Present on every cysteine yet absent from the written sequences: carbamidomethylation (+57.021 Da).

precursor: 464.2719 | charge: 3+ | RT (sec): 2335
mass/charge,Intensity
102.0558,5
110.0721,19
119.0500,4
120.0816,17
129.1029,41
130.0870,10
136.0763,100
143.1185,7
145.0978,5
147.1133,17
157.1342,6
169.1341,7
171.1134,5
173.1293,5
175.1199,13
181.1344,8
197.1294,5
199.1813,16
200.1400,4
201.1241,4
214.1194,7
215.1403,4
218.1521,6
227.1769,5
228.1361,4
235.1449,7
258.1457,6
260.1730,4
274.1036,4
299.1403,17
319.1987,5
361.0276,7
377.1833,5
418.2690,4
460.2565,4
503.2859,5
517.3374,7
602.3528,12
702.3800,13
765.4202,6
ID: LKTGDYPVVVTAK (98%)
Modified residues: none | Molecular formula: C64H107N15O19 | Precursor error: +5.1 ppm | Share of listed intensity explained: 49% | Bond coverage: 6 of 12 | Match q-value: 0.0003 | Residues whose order the peaks leave open: L1-D5, Y6-V8
Annotated peaks: y1 (147.1133), y2 (218.1521), y3 (319.1987), y4 (418.2690), y5 (517.3374), b5^2+ (258.1457), y1-18 (129.1029), y1-17 (130.0870), y2-18 (200.1400), y2-17 (201.1241), internal TGD (274.1036), imm Y (136.0763)

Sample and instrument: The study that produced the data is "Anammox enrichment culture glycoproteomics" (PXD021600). Species in the dataset: Candidatus Kuenenia stuttgartensis and Candidatus Brocadia sapporoensis. Bead-beating lysis, TCA precipitation, reduction/alkylation, trypsin digestion, HLB desalting, optional ZIC glycopeptide enrichment or in-gel digestion; nanoLC C18 on Q Exactive Plus, DDA top10 (MS2 17K or 140K resolution). The sample: material: enrichment culture biomass. Protease used: trypsin. MS/MS fragmentation: HCD.